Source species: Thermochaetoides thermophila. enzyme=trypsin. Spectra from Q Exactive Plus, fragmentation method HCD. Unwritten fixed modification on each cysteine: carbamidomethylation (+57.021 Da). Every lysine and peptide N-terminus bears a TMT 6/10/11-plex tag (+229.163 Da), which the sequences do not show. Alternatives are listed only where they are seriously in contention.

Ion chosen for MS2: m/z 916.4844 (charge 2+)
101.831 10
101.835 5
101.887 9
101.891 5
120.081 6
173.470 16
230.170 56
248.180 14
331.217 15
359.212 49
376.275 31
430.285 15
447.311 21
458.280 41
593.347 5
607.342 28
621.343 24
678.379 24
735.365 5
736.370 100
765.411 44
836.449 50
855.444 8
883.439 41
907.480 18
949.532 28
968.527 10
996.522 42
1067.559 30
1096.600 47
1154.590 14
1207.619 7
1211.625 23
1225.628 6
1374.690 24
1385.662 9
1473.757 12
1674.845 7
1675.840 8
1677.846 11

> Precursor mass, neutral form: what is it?
Computed: 1830.954 Da. Method: (m/z − 1.00728) × 2.

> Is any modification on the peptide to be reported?
None to report.

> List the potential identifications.
EVYDFLASACAK
Assignment confidence: 0.99

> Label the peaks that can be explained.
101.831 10 unassigned
101.835 5 unassigned
101.887 9 unassigned
101.891 5 unassigned
120.081 6 imm F
173.470 16 unassigned
230.170 56 tag ion
248.180 14 unassigned
331.217 15 a1
359.212 49 b1
376.275 31 y1
430.285 15 a2
447.311 21 y2
458.280 41 b2
593.347 5 a3
607.342 28 y3
621.343 24 b3
678.379 24 y4
735.365 5 unassigned
736.370 100 b4
765.411 44 y5
836.449 50 y6
855.444 8 a5
883.439 41 b5
907.480 18 precursor-H2O²⁺
949.532 28 y7
968.527 10 a6
996.522 42 b6
1067.559 30 b7
1096.600 47 y8
1154.590 14 b8
1207.619 7 b9-H2O
1211.625 23 y9
1225.628 6 b9
1374.690 24 y10
1385.662 9 b10
1473.757 12 y11
1674.845 7 unassigned
1675.840 8 unassigned
1677.846 11 unassigned

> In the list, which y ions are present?
y1, y2, y3, y4, y5, y6, y7, y8, y9, y10 and y11.

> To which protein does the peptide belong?
Aconitate hydratase, mitochondrial (CTHT_0048840, G0SB45, Chaetomium thermophilum), residues 155 to 166.

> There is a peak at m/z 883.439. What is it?
m/z 883.439, ion b5, the first 5 residues (EVYDF), charge 1+.

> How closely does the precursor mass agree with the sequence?
m/z (calc) = 916.4869; error = -2.7 ppm.